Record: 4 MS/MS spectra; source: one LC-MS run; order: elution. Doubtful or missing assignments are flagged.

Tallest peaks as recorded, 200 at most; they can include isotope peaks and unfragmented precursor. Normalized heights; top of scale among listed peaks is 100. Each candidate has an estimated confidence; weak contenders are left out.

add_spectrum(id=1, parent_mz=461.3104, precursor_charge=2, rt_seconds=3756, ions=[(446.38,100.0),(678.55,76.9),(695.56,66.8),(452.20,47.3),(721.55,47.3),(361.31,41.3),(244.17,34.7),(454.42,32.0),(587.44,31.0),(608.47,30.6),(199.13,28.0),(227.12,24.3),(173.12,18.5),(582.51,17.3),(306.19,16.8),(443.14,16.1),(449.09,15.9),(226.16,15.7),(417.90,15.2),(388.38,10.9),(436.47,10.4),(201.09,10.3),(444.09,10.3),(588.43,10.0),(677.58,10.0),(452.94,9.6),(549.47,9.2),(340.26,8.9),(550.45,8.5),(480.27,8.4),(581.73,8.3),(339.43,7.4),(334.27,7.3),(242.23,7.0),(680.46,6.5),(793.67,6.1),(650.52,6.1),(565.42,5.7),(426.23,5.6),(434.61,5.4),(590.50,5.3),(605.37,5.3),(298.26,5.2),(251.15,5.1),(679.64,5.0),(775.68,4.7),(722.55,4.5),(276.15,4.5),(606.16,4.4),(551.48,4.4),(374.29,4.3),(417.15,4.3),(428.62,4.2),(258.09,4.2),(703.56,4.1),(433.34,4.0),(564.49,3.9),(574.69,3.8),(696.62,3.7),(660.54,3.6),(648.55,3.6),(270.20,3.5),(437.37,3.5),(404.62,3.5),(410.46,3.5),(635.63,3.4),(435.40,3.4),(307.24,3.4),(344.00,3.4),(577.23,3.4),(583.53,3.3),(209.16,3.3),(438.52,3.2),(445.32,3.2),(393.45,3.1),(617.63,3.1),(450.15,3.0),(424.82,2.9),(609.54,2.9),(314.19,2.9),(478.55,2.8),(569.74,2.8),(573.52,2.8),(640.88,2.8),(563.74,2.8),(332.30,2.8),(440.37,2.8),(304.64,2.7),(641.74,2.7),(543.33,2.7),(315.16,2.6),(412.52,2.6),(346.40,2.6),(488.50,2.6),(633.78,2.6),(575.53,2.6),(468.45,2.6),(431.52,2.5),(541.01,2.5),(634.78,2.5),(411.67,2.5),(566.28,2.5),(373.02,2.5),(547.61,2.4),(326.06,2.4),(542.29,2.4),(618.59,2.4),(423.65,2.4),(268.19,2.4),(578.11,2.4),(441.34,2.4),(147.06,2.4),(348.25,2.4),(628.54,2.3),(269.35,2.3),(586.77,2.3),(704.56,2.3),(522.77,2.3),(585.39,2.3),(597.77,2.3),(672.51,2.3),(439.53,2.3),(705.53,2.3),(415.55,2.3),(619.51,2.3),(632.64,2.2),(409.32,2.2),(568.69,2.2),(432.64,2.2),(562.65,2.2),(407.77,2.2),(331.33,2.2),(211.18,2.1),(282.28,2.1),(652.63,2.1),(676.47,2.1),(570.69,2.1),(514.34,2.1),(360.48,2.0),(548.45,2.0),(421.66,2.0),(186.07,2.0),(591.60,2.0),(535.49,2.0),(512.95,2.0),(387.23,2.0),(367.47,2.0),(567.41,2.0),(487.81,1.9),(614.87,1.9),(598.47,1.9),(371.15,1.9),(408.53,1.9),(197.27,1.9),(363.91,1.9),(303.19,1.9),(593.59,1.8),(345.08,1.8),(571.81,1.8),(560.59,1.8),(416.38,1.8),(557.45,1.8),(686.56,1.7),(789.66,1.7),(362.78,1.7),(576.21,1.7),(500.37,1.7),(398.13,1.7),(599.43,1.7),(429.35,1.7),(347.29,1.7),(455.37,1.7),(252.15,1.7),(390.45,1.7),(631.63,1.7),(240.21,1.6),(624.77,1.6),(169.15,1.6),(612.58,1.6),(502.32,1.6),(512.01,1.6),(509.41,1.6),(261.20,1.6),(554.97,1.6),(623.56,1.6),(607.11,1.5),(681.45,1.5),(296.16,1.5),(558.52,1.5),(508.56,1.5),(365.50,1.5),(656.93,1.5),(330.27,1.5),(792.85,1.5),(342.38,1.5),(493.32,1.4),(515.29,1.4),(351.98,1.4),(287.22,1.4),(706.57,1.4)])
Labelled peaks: none
Best hit: unknown

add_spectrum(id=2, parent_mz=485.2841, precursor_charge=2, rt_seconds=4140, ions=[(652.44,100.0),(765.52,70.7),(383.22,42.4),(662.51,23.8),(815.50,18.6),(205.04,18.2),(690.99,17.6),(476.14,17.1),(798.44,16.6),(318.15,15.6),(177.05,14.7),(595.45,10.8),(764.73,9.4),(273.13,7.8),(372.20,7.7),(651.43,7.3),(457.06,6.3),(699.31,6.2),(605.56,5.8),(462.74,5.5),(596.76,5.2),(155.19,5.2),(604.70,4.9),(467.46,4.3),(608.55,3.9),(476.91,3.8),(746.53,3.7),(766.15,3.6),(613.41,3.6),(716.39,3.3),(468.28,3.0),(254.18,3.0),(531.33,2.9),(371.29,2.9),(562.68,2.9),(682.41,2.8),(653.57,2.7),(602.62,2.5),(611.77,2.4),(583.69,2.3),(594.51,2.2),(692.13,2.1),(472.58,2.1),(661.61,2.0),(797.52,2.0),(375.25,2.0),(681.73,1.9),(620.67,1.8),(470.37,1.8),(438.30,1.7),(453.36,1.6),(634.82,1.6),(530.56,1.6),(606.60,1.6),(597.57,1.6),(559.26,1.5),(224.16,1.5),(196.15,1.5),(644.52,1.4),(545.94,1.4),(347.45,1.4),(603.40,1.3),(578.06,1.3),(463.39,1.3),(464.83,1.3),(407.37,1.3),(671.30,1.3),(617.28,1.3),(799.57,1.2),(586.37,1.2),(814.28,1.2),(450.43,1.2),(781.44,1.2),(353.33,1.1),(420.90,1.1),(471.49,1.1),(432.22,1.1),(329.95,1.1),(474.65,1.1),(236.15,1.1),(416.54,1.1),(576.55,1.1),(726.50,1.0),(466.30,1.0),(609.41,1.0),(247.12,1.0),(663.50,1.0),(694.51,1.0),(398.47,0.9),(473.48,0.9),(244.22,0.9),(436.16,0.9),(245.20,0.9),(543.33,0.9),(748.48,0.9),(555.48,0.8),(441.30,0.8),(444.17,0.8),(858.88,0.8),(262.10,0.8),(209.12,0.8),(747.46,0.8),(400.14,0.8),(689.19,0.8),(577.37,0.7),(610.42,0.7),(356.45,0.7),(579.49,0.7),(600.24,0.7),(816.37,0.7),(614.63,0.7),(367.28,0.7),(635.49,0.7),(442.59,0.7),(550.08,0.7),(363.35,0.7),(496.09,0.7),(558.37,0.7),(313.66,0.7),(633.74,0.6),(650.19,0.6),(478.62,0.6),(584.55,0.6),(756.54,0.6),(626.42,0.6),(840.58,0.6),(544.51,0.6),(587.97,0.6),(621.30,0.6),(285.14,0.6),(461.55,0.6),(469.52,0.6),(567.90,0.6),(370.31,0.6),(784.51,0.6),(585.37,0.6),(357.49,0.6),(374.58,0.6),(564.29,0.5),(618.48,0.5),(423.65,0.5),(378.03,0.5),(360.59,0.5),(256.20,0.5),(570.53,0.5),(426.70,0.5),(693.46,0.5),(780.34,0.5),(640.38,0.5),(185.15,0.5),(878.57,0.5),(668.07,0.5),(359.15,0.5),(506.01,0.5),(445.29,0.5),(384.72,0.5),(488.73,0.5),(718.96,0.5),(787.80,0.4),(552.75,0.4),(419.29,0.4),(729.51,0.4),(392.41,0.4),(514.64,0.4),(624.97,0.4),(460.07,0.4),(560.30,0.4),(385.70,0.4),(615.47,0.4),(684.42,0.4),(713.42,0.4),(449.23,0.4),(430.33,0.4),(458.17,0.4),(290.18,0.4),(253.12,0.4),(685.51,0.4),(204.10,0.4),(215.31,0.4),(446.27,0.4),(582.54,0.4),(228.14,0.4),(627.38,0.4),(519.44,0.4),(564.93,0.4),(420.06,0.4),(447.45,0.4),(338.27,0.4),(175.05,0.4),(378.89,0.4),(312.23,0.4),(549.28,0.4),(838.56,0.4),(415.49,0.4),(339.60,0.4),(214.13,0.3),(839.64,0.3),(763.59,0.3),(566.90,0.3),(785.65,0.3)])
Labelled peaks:
155.19 y1
254.18 y2
595.45 y5
652.44 y6
765.52 y7
383.22 y7++
205.04 b2
318.15 b3
716.39 b7
815.50 b8
699.31 b7-NH3
797.52 b8-H2O
798.44 b8-NH3
177.05 a2
476.14 precursor-H2O++
653.57 y6 13C
799.57 b8-NH3 13C
816.37 b8 13C
Best hit: GFLGNNIVK(+8)
Confidence: 99%
Theoretical neutral mass: 968.5535 Da
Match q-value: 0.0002
Organism: Staphylococcus aureus

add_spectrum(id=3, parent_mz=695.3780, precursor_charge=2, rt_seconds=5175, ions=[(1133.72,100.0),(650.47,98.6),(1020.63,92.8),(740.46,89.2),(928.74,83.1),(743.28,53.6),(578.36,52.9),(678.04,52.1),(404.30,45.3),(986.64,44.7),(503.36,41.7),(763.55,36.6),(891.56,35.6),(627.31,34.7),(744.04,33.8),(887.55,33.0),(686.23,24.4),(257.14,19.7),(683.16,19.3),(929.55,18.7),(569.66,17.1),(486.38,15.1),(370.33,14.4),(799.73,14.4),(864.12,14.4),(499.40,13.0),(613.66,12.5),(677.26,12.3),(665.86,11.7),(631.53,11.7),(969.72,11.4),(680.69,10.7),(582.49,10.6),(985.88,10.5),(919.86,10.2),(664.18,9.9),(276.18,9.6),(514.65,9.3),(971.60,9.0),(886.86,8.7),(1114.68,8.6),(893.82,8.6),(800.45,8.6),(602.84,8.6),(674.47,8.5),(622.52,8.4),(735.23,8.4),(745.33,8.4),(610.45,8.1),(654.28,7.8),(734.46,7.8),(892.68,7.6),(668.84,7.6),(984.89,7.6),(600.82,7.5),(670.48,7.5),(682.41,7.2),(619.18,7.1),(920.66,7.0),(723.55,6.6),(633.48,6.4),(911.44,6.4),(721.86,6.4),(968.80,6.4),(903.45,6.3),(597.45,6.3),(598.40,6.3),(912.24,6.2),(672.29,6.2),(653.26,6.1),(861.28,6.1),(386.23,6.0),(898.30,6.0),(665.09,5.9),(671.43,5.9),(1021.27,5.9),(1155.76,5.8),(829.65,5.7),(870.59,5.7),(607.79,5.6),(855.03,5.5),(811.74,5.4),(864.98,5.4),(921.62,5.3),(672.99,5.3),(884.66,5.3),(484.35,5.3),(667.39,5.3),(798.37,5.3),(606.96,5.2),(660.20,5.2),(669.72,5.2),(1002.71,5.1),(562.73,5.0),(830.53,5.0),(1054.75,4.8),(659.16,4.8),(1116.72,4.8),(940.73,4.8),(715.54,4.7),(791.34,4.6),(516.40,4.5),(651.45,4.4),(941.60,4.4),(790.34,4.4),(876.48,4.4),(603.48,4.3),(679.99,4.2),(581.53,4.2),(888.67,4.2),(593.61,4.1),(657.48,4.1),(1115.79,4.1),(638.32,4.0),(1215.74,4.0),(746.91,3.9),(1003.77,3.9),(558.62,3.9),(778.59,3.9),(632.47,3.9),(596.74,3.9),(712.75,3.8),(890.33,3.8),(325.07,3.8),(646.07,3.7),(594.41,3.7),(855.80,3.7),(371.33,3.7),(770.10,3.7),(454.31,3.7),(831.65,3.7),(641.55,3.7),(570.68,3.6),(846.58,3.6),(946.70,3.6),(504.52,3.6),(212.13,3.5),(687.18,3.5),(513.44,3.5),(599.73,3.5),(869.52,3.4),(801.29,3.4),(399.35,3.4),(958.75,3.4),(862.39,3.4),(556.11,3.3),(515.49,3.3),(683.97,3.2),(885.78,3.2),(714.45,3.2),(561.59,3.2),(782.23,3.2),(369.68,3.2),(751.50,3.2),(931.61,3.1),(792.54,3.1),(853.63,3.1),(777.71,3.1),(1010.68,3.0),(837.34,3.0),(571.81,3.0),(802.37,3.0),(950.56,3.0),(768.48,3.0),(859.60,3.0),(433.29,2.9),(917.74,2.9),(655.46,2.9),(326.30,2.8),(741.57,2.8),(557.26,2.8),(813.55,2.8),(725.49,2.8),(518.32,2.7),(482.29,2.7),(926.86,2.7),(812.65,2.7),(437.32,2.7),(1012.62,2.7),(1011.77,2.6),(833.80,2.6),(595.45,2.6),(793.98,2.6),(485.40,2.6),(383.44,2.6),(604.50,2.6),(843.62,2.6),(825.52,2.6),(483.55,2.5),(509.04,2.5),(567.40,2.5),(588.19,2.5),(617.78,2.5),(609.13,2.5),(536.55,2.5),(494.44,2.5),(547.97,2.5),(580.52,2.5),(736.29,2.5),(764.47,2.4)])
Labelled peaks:
276.18 y2
404.30 y3
503.36 y4
650.47 y5
763.55 y6
891.56 y7
1020.63 y8
1133.72 y9
631.53 y10++
257.14 b2
370.33 b3
499.40 b4
627.31 b5
740.46 b6
887.55 b7
986.64 b8
1114.68 b9
1215.74 b10
486.38 y4-NH3
622.52 y10-H2O++
482.29 b4-NH3
610.45 b5-NH3
869.52 b7-H2O
371.33 b3 13C
504.52 y4 13C
651.45 y5 13C
741.57 b6 13C
764.47 y6 13C
888.67 b7 13C
892.68 y7 13C
Best hit: (cam)-AQIEQIFVQTR
Confidence: 70%
Other possibilities: anything else, 30%

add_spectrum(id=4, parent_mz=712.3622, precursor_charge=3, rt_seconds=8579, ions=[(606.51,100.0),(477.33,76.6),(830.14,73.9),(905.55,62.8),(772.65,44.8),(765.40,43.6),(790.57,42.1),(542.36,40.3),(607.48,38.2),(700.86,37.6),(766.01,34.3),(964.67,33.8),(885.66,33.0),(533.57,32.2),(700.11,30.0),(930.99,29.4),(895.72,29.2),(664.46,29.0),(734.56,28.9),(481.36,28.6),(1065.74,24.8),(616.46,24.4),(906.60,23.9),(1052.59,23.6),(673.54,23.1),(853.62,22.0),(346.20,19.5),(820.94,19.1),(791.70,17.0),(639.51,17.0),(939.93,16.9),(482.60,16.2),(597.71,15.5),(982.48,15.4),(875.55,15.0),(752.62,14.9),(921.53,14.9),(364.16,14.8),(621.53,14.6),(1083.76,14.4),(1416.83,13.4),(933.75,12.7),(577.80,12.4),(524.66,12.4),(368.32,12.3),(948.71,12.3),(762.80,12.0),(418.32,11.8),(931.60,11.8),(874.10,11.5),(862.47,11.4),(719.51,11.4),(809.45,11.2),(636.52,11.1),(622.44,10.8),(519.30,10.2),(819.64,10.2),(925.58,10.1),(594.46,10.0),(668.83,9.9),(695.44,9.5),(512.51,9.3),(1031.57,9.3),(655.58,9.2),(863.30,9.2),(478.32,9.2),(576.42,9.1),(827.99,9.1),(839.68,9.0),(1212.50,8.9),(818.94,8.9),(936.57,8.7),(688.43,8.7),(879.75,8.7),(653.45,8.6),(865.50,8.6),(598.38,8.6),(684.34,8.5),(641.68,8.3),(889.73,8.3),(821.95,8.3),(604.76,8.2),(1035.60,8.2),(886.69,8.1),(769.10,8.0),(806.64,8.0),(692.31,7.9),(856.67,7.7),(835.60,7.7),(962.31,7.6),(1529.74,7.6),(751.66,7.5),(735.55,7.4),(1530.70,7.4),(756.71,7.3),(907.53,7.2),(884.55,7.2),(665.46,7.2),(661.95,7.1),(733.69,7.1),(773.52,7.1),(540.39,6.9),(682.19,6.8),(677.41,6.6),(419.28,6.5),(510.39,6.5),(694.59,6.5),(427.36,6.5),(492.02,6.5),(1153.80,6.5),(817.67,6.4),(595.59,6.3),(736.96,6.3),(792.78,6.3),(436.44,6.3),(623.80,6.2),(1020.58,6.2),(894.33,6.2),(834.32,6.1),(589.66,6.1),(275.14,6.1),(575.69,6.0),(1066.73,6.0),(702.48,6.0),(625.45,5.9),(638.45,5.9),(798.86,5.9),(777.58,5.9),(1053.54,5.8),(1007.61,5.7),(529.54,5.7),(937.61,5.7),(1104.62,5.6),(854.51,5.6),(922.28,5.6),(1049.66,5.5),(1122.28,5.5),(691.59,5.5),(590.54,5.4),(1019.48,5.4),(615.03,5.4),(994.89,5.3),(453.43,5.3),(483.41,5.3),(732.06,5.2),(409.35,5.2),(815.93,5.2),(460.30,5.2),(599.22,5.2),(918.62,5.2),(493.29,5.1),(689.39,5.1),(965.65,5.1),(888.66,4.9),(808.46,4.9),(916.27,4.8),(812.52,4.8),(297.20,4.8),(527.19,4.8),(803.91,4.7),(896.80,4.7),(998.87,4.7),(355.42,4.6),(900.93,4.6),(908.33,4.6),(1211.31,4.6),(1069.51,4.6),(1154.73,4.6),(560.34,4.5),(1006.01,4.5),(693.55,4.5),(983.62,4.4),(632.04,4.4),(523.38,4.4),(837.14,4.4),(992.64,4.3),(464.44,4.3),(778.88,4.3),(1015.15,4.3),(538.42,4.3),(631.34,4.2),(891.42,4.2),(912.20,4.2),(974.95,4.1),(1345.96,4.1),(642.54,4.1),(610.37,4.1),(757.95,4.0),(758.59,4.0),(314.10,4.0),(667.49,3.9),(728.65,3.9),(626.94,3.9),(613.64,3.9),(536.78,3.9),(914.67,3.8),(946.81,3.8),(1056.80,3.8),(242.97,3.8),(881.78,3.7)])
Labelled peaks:
346.20 y3
477.33 y4
606.51 y5
719.51 y6
790.57 y7
905.55 y8
1052.59 y9
827.99 y15++
884.55 y16++
948.71 y17++
368.32 b3
481.36 b4
538.42 b5
639.51 b6
752.62 b7
853.62 b8
1083.76 b10
542.36 b10++
673.54 b12++
1416.83 b13
765.40 b14++
830.14 b15++
895.72 b16++
930.99 b17++
1035.60 y9-NH3
835.60 b8-H2O
533.57 b10-H2O++
664.46 b12-H2O++
700.11 b13-H2O++
478.32 y4 13C
607.48 y5 13C
791.70 y7 13C
854.51 b8 13C
906.60 y8 13C
1053.54 y9 13C
Best hit: (+26)-VNQIGTLTETFDAIEMAQK
Confidence: 85%
Other possibilities: anything else, 15%
Theoretical neutral mass: 2134.0616 Da
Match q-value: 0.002
Organism: Staphylococcus aureus

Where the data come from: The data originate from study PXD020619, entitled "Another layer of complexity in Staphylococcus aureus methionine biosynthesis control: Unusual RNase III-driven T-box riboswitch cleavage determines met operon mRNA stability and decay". In terms of species, the sample is from Staphylococcus aureus subsp. aureus str. Newman. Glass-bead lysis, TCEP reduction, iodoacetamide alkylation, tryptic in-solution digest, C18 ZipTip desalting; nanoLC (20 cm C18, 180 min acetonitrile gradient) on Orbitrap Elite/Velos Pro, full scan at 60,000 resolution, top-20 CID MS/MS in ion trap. Digestion: trypsin. Precursors were fragmented using CID. The fragment scans are low resolution (about ±0.5 m/z).